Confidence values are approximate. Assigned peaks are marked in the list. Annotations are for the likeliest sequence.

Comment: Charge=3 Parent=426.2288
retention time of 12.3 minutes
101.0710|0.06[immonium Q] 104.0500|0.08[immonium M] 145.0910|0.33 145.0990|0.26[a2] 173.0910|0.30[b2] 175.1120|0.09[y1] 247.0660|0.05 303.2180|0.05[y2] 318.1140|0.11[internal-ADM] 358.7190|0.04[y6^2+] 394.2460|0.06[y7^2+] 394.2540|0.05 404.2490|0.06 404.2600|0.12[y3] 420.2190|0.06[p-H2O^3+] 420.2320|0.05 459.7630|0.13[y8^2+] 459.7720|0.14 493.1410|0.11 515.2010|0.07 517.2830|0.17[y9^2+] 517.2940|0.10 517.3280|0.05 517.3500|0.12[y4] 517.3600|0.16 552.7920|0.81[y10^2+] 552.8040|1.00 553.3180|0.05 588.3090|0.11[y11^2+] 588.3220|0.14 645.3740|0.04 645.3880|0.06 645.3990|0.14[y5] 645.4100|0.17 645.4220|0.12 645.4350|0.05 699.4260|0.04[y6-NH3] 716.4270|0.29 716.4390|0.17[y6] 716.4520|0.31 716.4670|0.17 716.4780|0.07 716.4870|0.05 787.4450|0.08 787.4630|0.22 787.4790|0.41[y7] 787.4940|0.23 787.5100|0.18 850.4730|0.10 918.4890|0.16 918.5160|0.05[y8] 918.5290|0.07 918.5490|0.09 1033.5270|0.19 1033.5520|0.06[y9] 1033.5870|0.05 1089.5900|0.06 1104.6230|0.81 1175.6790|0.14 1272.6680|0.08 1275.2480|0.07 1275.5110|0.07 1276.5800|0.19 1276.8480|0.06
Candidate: TAADMAAQITKR
Confidence in the match: firm, 99%
Formula: C52H93N17O18S; Precursor mass error: +3.2 ppm; Intensity explained: 35%; Bonds covered: 11 of 11; Measured neutral mass: 1275.665 Da; Stretches of unproven order: none

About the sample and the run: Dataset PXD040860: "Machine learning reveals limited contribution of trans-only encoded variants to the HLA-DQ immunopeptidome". The origin of the sample is Homo sapiens. Undigested sample; no protease applied. Run on TripleTOF 5600.